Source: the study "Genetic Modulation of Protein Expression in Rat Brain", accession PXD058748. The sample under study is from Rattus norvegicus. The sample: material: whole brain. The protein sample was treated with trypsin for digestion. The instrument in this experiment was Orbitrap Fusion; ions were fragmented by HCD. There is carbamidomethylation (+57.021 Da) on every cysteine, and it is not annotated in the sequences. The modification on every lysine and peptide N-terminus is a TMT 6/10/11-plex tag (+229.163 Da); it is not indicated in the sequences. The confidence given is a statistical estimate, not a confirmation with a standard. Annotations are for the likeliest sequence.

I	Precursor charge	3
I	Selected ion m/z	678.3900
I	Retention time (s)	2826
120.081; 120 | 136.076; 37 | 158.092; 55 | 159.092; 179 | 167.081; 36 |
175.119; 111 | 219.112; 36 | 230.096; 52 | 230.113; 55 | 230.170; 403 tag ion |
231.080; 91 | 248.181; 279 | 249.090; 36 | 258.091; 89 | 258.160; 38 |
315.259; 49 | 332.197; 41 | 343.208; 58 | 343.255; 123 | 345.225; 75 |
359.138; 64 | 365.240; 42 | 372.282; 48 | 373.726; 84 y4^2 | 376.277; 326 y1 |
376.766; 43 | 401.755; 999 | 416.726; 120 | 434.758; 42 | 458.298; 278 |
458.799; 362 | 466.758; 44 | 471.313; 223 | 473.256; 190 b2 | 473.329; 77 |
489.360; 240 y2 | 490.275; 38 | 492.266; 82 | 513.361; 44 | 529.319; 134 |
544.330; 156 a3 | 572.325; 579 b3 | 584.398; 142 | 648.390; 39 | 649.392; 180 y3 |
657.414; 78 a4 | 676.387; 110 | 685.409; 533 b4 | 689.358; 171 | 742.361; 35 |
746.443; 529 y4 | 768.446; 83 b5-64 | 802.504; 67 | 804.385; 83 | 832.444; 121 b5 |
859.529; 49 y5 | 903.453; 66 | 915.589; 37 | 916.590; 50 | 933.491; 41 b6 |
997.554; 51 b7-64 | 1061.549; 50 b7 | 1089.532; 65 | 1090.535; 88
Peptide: ENVIM(ox)TQILPCIK
Confidence: 0.99
Alternatives: none close
Mods: oxidation on M5 | Monoisotopic mass: 2032.1467 Da | Mass error: +0.7 ppm | Explained intensity: 42% | Backbone bonds with an ion: 11 of 12 | Source protein: Protein phosphatase 2 scaffold subunit A alpha (Ppp2r1a, A0ABK0M661) | Position in protein: 319-331 | Protein's organism: Rattus norvegicus | Precursor neutral mass: 2032.148 Da | Order taken from the database: E1-N2